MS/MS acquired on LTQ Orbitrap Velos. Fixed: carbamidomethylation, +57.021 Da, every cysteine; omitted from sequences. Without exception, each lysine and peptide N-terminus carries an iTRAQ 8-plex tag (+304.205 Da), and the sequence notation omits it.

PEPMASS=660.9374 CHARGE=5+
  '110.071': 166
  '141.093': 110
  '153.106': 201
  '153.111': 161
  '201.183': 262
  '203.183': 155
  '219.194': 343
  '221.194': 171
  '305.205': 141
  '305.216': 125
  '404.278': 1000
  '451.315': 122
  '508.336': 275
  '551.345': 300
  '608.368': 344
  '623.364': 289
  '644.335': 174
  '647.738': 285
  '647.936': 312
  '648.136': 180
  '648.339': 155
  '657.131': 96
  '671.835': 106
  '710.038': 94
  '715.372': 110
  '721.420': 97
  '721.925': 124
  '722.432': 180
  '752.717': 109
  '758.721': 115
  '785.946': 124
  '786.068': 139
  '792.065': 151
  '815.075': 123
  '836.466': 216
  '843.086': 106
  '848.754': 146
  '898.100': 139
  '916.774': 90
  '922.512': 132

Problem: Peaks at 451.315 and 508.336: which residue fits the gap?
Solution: The gap comes to 57.021. The residue that fits is glycine (G), residue mass 57.021.

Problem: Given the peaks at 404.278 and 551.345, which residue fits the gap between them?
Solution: The gap equals 147.067 and corresponds to phenylalanine (F), which has a residue mass of 147.068.

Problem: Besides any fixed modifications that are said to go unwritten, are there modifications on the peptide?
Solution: Nope.

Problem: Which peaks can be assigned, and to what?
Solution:
404.278 b1
608.368 b3
551.345 b2
623.364 y3
508.336 y2
836.466 y10^2+
722.432 y4
110.071 immonium H
792.065 y16^3+
922.512 y6
305.216 whole tag
721.925 y8^2+ isotope
785.946 y9^2+
451.315 y1
715.372 y14^3+
721.420 y8^2+

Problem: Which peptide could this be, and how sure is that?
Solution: VFGMTSTEGYDHTESKAEVDGK - very high, 99%

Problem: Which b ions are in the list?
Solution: b1, b2 and b3.

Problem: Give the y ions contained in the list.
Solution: y1, y2, y3, y4, y6, y8, y9, y10, y14 and y16.

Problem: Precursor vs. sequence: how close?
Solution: Theory gives m/z 660.9422; the error is then -7.3 ppm.

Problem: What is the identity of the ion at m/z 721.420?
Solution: Ion y8^2+ is the peak at m/z 721.420: the last 8 residues (SKAEVDGK), charge 2+.